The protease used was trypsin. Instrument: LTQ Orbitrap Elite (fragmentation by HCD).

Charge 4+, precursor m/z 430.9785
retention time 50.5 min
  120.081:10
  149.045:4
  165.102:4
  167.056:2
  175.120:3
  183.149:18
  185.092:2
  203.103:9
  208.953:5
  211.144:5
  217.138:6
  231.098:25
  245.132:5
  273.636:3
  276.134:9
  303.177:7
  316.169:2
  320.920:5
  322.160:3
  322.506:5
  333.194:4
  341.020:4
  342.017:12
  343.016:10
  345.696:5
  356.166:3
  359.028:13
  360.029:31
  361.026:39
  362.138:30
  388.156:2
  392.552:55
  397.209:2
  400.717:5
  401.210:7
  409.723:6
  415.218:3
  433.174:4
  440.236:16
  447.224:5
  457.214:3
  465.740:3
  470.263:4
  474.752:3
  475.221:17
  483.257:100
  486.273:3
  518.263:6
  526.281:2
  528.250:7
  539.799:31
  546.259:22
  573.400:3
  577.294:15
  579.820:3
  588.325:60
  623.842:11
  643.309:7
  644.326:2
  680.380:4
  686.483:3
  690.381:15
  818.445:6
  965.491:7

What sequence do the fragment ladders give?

A precursor at m/z 430.9785 with charge 4+ means a neutral mass of 1719.885 Da.

y ions in order from the C-terminus, measured from water plus a proton (19.018):
y1 175.120: +156.102 = R
y2 303.177: +128.057 = Q
y3 440.236: +137.059 = H
y4 577.294: +137.058 = H
y5 690.381: +113.087 = L/I
y6 818.445: +128.064 = Q
Whole peptide (MH+) minus the last y ion: 902.45 = an unread stretch

The b series is read from the N-terminus and starts from a proton (1.007):
b2 231.098: +230.091 = a gap, perhaps E + T, or M + V
b3 362.138: +131.040 = M
b4 475.221: +113.083 = L/I
b5 546.259: +71.038 = A
b6 643.309: +97.050 = P

Between the cleavages of b 643.309 and y 818.445, by the precursor mass: 260.15 = a gap, perhaps F + L/I

From these steps alone: [gap 230.091]MLAP[gap 260.15]QLHHQR. I and L are not distinguished.

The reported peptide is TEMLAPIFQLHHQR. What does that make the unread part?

- TE: calculated 230.090, observed 230.091
- IF: calculated 260.152, observed 260.15
The whole peptide comes to 1719.888 Da, against 1719.885 measured.

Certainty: near certain
Interpreted peaks: y7++ 483.257, y9++ 588.325, y9+++ 392.552, y8++ 539.799, b3 362.138, b2 231.098, b5 546.259, int. PI-CO 183.149, b4 475.221, y3 440.236, y4 577.294, y5 690.381, y10++ 623.842, F immonium 120.081, int. FQ 276.134, a2 203.103, b6 643.309, y6-NH3++ 401.210, y2 303.177, b5-H2O 528.250, int. ML-CO 217.138, y6++ 409.723, y6 818.445, a5 518.263, a4 447.224, int. PI 211.144, int. ML 245.132, y7+++ 322.506, y5++ 345.696, y11++ 680.380, int. PIFQ 486.273, y1 175.120, b4-H2O 457.214, int. MLA 316.169